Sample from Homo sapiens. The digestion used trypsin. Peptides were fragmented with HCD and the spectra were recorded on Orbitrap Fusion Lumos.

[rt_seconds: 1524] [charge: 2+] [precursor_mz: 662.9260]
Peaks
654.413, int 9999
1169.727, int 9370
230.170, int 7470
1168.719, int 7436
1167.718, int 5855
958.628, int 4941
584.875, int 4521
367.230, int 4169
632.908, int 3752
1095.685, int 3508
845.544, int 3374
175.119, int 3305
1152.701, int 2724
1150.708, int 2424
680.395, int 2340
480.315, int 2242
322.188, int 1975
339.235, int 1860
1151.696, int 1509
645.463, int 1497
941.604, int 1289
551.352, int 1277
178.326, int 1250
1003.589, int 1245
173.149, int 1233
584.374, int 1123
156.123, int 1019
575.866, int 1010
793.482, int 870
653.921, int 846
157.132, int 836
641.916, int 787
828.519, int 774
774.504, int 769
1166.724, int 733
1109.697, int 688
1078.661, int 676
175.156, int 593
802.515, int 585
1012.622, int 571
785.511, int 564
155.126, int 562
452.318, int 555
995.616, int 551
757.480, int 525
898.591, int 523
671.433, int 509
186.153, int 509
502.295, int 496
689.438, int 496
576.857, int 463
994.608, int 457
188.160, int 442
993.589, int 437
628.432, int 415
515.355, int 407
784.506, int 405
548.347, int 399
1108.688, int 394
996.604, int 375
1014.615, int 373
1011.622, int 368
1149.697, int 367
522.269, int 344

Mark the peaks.
precursor-NH3(2+) 654.41
tag ion 230.17
y6 958.63
b1 367.23
y5 845.54
y1 175.12
b4 680.40
b2 480.32
a1 339.24
y3 645.46
y6-NH3 941.60
b3 551.35
b5 793.48
precursor-H2O(2+) 653.92
y5-NH3 828.52
y4 774.50
a2 452.32
y4-NH3 757.48
internal AEIK(+229.16) 671.43
y3-NH3 628.43
y2-NH3 515.36

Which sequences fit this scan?
(+229.16)-HLAEIK(+229.16)R
Estimated probability: 0.99

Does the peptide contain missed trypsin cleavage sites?
No cut occurred after K6, so the count is 1.

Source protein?
Tumor protein D52 (TPD52, P55327), residues 103 to 109.

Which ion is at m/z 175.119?
m/z 175.119, ion y1, the last residue (R), charge 1+.

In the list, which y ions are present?
y1, y3, y4, y5 and y6.